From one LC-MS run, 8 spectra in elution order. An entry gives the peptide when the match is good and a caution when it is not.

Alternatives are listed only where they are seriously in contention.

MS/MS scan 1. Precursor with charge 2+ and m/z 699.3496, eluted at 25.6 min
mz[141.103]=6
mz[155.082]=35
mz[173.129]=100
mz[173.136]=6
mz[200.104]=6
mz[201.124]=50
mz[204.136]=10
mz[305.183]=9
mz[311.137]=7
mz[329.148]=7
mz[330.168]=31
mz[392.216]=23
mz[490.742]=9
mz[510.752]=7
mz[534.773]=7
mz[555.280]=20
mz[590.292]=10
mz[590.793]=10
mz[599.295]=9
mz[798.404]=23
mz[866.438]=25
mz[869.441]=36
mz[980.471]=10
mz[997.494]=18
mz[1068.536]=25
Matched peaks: -
Match: none found
Measured neutral mass: 1396.685 Da

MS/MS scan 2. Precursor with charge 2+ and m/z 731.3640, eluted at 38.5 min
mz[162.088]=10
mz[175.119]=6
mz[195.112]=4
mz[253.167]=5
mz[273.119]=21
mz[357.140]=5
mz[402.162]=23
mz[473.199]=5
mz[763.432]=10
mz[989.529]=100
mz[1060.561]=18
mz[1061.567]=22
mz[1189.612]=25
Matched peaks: y1 +R 175.119; y7 763.432; y9 +PE 989.529; y10 +A 1060.561; y11 +E 1189.612; b2 +[Carbamidomethyl]-SQ 273.119; b3 +E 402.162; b4 +A 473.199; y10+i 1061.567
Match: [Carbamidomethyl]-SQEAPESSTVTLR
ID confidence: 35%
Measured neutral mass: 1460.713 Da

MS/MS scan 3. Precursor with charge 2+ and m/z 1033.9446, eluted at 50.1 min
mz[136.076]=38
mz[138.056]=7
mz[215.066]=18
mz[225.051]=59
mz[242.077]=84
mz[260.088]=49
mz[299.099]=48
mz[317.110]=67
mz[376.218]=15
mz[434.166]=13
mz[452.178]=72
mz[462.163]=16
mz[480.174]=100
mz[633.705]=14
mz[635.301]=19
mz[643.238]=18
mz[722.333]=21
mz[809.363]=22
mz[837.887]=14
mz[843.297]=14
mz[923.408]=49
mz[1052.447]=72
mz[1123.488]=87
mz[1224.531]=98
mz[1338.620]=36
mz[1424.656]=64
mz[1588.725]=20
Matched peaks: y3 +TQK 376.218; y6 +GSD 635.301; y7 +S 722.333; y8 +S 809.363; y9 +N 923.408; y10 +E 1052.447; y11 +A 1123.488; y12 +T 1224.531; y14 +SL 1424.656; b2 +[Carbamidomethyl]-DS 260.088; b3 +G 317.110; b4 +Y 480.174; b5 +Y 643.238; b2-H2O 242.077; b3-H2O 299.099; b4-H2O 462.163; a4 452.178; imm(Y) 136.076
Match: [Carbamidomethyl]-DSGYYSLTAENSSGSDTQK
ID confidence: 70%
Measured neutral mass: 2065.875 Da

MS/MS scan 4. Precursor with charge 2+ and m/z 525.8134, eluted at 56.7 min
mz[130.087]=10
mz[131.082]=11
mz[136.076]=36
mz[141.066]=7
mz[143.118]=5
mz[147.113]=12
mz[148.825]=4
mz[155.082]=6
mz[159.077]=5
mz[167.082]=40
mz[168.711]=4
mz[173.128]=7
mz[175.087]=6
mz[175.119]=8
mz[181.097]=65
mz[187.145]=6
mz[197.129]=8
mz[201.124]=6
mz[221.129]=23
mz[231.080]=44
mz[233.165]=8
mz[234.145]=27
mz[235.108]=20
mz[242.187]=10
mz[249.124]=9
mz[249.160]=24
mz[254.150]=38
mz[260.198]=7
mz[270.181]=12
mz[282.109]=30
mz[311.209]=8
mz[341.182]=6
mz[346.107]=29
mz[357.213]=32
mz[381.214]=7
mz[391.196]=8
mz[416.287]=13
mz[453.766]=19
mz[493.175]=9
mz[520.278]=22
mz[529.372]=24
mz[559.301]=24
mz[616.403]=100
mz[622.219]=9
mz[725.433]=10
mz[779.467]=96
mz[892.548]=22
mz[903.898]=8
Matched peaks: y1 +K 147.113; y2 +I 260.198; y3 +K[Formyl] 416.287; y4 +L 529.372; y5 +S 616.403; y6 +Y 779.467; y7 +L 892.548; b2 +GT 159.077; y1-NH3 130.087; y2-H2O 242.187; b2-H2O 141.066; b3-H2O 254.150; a2 131.082; internal SL-CO 173.128; internal SL 201.124; internal LK[Formyl] 270.181; internal SLK[Formyl] 357.213; internal YSLK[Formyl] 520.278; imm(Y) 136.076
Match: GTLYSLK[Formyl]IK
ID confidence: 90%
Molecular formula: C49H83N11O14; Error: +0.1 ppm; Backbone bonds with an ion: 7 of 8; Source protein: Titin (Ttn, A2ASS6); Measured neutral mass: 1049.612 Da; Order not fixed by the main ion series: G1-T2

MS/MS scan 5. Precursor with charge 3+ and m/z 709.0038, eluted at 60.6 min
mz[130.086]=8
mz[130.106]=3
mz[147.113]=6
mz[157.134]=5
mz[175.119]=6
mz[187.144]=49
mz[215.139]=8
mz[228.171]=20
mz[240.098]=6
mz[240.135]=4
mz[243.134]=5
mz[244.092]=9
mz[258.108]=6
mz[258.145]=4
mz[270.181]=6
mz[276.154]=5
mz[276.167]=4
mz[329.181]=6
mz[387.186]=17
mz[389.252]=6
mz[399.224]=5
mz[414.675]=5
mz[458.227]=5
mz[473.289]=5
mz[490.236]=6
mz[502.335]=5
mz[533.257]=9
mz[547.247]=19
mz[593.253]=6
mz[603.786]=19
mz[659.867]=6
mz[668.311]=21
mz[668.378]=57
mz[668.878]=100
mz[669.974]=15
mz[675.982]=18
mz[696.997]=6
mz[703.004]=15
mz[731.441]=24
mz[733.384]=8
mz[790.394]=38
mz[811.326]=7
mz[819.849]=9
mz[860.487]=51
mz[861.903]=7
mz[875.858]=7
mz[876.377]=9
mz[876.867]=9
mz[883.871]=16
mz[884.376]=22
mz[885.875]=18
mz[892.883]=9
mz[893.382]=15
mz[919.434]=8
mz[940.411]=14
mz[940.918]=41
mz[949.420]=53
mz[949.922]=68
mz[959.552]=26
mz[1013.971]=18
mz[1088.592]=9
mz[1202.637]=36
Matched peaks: y1 +K 147.113; y2 +E 276.154; y4 +EQ 533.257; y7 +GSL 790.394; y8 +E 919.434; y10²⁺ +D[Cation:Ca]L 593.253; y15²⁺ 892.883; y16²⁺ +L 949.420; y17³⁺ +K 675.982; b2 +VK 228.171; b9²⁺ 547.247; b10²⁺ +L 603.786; b11²⁺ +E 668.311; y1-NH3 130.086; y2-H2O 258.145; y3-NH3 387.186; y14-NH3²⁺ 819.849; y15-H2O²⁺ 883.871; y15-NH3²⁺ 884.376; y16-H2O²⁺ 940.411; y16-NH3²⁺ 940.918; precursor-H2O³⁺ 703.004; internal SLEQ 458.227; y15²⁺+i 893.382; y16²⁺+i 949.922
Match: VKLEQQVDDLEGSLEQEK with a calcium ion in place of two protons (+37.947 Da) (unlocalised)
ID confidence: 90%
Measured neutral mass: 2123.990 Da

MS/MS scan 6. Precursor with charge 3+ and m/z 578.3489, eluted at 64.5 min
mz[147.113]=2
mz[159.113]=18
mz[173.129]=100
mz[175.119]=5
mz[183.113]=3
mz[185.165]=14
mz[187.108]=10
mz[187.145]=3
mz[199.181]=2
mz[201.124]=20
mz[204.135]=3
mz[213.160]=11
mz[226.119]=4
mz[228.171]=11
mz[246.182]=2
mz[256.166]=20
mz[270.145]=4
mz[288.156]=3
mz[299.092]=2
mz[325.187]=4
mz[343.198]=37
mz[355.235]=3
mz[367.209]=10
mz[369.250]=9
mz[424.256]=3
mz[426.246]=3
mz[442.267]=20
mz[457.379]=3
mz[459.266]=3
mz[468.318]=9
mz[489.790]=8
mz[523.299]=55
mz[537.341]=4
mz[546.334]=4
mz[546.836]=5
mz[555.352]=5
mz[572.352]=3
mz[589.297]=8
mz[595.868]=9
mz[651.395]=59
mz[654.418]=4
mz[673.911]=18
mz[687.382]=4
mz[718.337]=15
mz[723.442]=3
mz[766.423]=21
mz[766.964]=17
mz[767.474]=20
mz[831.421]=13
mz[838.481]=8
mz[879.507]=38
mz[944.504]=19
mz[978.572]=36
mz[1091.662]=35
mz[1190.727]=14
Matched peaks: y1 +R 175.119; y4 +GPP 426.246; y5 +P 523.299; y6 +K 651.395; y7 +D 766.423; y8 +L 879.507; y9 +V 978.572; y9²⁺ 489.790; y10 +L 1091.662; y10²⁺ 546.334; y11 +V 1190.727; y11²⁺ 595.868; y12²⁺ +K[Formyl] 673.911; y13²⁺ +V 723.442; y14²⁺ +S 766.964; b2 +TV 201.124; b3 +S 288.156; b2-H2O 183.113; b3-H2O 270.145; a2 173.129; precursor-H2O³⁺ 572.352; internal VS-CO 159.113; internal VL-CO 185.165; internal VS 187.108; internal VL 213.160; internal VK[Formyl]-CO 228.171; internal VK[Formyl] 256.166; internal SVK[Formyl]-H2O 325.187; internal SVK[Formyl] 343.198; internal VK[Formyl]V 355.235; internal K[Formyl]VL 369.250; internal VSVK[Formyl] 442.267; internal VK[Formyl]VL 468.318; y10²⁺+i 546.836
Match: TVSVK[Formyl]VLVLDKPGPPR
ID confidence: 90%
Molecular formula: C79H137N21O22; Error: +0.1 ppm; Backbone bonds with an ion: 12 of 15; Source protein: Titin (Ttn, A2ASS6); Measured neutral mass: 1732.025 Da; Order not fixed by the main ion series: T1-V2, G13-P15

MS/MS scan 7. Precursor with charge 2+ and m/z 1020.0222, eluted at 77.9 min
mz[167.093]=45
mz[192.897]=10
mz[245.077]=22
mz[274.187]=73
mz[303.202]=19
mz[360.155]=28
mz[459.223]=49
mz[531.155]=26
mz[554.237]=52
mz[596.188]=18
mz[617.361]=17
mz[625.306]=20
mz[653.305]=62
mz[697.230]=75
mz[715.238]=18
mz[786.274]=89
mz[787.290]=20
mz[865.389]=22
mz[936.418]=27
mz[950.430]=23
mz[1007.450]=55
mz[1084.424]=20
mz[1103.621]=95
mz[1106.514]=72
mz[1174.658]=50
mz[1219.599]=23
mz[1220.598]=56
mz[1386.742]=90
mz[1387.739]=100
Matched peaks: y2 +VR 274.187; y10 1103.621; y11 +A 1174.658; y13 +PD 1386.742; b4 554.237; b5 +V 653.305; b7 +PD 865.389; b8 +A 936.418; a1 167.093; a5 625.306; internal PFD 360.155; internal PFDV 459.223; y13+i 1387.739
Match: [Carbamidomethyl]-HPFDVPDAPPPPNIVDVR
ID confidence: 20%
Also possible: H[Carbamidomethyl]PFDVPDAPPPPNIVDVR (15%)
The peaks do not settle the modification site.
Measured neutral mass: 2038.030 Da

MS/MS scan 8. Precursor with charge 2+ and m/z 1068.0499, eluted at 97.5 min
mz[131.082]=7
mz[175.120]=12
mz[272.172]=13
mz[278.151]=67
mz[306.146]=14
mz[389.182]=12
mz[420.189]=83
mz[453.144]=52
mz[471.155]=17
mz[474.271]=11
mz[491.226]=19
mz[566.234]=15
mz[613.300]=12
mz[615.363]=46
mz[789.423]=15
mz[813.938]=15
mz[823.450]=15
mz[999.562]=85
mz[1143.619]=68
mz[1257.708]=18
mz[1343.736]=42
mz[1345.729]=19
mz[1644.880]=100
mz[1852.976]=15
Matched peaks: y1 +R 175.120; y2 +P 272.172; y5 +PVF 615.363; y7 +SS 789.423; y9 +PL 999.562; y11 +GS 1143.619; y13 +SL 1343.736; y16 +PGF 1644.880; b2 +[Carbamidomethyl]-TF 306.146; b4 +GG 420.189; b5 +A 491.226; y16-H2O²⁺ 813.938; a1 131.082; a2 278.151; internal PGFS 389.182
Match: [Carbamidomethyl]-TFGGAPGFSLGSPLSSPVFPR
ID confidence: 70%
Measured neutral mass: 2134.085 Da

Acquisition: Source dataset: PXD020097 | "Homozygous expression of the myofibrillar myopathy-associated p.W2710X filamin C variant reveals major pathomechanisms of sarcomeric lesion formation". Sample species: Mus musculus. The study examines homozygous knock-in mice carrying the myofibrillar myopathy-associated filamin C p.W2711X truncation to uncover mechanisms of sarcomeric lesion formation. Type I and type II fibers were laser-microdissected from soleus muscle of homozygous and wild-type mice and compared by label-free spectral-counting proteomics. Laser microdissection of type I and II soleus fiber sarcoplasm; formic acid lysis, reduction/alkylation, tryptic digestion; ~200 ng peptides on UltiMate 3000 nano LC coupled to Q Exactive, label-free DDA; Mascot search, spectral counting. Sample details: material: soleus muscle fiber sarcoplasm, laser-microdissected; extract: tryptic digest. Enzyme: trypsin. Which instrument? Q Exactive.